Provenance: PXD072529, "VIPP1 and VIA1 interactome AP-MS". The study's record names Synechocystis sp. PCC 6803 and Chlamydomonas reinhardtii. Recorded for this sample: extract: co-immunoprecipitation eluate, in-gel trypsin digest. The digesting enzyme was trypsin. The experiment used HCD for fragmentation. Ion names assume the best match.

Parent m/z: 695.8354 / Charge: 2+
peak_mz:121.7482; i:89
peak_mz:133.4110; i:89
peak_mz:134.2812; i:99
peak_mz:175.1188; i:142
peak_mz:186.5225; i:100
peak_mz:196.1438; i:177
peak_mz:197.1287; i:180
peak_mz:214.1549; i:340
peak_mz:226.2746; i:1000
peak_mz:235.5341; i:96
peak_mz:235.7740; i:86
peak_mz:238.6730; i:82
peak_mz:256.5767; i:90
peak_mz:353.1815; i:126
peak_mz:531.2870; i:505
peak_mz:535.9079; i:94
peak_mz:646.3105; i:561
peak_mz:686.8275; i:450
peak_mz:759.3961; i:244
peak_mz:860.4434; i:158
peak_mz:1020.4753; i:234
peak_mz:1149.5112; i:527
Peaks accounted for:
m/z 175.1188: y1+
m/z 214.1549: a2+
m/z 353.1815: b3-H2O+
m/z 531.2870: y5+
m/z 646.3105: y6+
m/z 686.8275: parent-H2O++
m/z 759.3961: y7+
m/z 860.4434: y8+
m/z 1020.4753: y9+
m/z 1149.5112: y10+
Candidates, best first:
1. QIEC(cam)TIN(deam)GIGER [50%]
2. QLEC(cam)TIN(deam)GIGER [50%]
Measured neutral mass: 1389.656 Da